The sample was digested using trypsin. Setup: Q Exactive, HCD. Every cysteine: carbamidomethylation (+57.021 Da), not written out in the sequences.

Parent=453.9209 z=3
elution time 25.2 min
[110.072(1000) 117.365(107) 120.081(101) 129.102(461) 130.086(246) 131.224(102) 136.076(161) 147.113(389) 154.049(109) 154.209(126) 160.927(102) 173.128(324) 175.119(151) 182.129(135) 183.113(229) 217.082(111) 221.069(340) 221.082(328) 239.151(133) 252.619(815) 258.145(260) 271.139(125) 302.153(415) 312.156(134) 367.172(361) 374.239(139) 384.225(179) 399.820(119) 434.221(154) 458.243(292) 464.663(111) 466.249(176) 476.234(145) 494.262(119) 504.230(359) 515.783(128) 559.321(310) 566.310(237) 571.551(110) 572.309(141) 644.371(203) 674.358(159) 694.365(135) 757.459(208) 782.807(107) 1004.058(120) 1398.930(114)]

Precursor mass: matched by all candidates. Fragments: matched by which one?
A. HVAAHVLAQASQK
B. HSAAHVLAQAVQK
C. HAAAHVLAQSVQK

Choice B (HSAAHVLAQAVQK).

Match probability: 99%
Peak annotations:
Imm-H 110.072
y1-H2O 129.102
y1-NH3 130.086
y1 147.113
b5 2+ 252.619
y2-NH3 258.145
int(AQA) 271.139
b6 2+ 302.153
b4 367.172
y3 374.239
int(LAQA) 384.225
b9 2+ 458.243
a5 476.234
b5 504.230
y6 644.371
y7 757.459